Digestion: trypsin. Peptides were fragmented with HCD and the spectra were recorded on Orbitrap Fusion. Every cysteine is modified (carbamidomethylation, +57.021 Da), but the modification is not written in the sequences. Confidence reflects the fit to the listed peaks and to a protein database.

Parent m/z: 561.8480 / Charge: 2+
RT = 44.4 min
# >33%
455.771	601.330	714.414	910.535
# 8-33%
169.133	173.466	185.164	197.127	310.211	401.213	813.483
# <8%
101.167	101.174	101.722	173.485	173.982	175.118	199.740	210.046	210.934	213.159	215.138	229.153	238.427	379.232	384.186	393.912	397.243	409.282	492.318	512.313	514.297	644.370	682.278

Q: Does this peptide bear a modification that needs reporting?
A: None to report.

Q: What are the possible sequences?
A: VLPVISIPER (confident)

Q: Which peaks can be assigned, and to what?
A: 714.414 (y6) | 910.535 (y8) | 601.330 (y5) | 455.771 (y8++) | 197.127 (PV internal) | 169.133 (PV-CO internal) | 813.483 (y7) | 401.213 (y3) | 185.164 (a2) | 310.211 (b3) | 514.297 (y4) | 213.159 (b2) | 397.243 (PVIS internal) | 175.118 (y1) | 512.313 (y9++) | 384.186 (y3-NH3) | 409.282 (b4)

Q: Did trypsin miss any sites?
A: No.

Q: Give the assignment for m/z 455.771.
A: Ion: y8++. m/z: 455.771. Corresponds to the last 8 residues (PVISIPER), charge 2+.

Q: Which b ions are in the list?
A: b2, b3 and b4.